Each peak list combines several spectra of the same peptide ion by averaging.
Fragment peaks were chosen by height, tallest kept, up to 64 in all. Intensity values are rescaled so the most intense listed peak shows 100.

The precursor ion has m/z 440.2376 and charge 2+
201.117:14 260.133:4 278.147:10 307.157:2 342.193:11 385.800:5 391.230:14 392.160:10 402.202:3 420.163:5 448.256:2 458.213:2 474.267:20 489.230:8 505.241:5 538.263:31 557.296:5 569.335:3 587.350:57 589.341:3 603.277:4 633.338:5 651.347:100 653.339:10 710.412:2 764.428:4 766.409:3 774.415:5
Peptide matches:
* DILM[+15.9949]IMK	50%
* DLLM[+15.9949]IMK	50%
Peak identities, taking the likeliest candidate:
- 201.12: a2
- 260.13: y2-H2O
- 278.15: y2
- 342.19: b3
- 391.23: y3
- 392.16: M[+15.9949]IM internal
- 474.27: y4-CH4SO
- 489.23: b4
- 505.24: LM[+15.9949]IM internal
- 538.26: y4
- 587.35: y5-CH4SO
- 651.35: y5
- 764.43: y6

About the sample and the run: The specimen is from Zea mays. Dissociation method: CID.